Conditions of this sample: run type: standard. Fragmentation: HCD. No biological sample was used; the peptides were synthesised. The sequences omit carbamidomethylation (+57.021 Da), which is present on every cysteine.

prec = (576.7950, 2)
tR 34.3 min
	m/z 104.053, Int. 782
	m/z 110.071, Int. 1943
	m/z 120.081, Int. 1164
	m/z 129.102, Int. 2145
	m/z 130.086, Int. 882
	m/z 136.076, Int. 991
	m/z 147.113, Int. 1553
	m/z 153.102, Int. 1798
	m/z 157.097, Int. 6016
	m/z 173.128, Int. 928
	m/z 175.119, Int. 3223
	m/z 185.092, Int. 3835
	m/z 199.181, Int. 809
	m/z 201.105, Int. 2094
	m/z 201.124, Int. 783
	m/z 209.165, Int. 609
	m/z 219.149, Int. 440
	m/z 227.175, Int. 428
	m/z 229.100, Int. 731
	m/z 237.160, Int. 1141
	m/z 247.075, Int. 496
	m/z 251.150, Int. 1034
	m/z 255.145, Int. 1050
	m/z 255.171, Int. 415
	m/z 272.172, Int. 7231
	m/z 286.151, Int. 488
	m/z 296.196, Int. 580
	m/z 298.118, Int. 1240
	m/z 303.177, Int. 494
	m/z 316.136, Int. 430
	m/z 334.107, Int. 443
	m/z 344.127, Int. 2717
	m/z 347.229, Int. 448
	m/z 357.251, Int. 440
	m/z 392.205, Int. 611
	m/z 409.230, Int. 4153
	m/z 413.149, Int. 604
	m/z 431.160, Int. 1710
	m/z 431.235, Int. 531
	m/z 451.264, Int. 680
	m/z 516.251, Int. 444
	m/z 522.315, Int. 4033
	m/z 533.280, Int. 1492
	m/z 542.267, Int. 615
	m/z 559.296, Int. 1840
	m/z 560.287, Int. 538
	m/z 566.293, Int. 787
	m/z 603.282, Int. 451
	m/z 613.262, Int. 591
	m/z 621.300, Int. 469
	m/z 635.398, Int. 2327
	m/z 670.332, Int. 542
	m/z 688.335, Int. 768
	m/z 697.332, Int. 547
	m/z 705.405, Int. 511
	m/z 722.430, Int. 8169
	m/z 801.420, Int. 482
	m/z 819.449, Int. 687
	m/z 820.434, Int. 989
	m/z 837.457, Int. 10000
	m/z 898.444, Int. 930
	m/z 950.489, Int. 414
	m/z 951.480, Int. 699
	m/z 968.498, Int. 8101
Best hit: SPMDSLLHPR
Posterior probability: 0.99
PTMs: none
Bond coverage: 9 of 9
Neutral mass: 1151.575 Da
Order not shown by the fragments: none
Peak annotations: 104.053: M immonium | 110.071: H immonium | 157.097: a2 | 173.128: int(SL-28) | 175.119: y1 | 185.092: b2 | 199.181: int(LL-28) | 201.105: int(PM-28) | 201.124: int(SL) | 227.175: int(LL) | 229.100: int(PM) | 247.075: int(MD) | 251.150: int(LH) | 255.145: y2-17 | 272.172: y2 | 298.118: b3-18 | 316.136: b3 | 334.107: int(MDS) | 344.127: int(PMD) | 392.205: y3-17 | 409.230: y3 | 413.149: b4-18 | 431.160: b4 | 451.264: int(SLLH) | 522.315: y4 | 533.280: y9(2+) | 613.262: b6-18 | 635.398: y5 | 705.405: y6-17 | 722.430: y6 | 819.449: y7-18 | 820.434: y7-17 | 837.457: y7 | 950.489: y8-18 | 951.480: y8-17 | 968.498: y8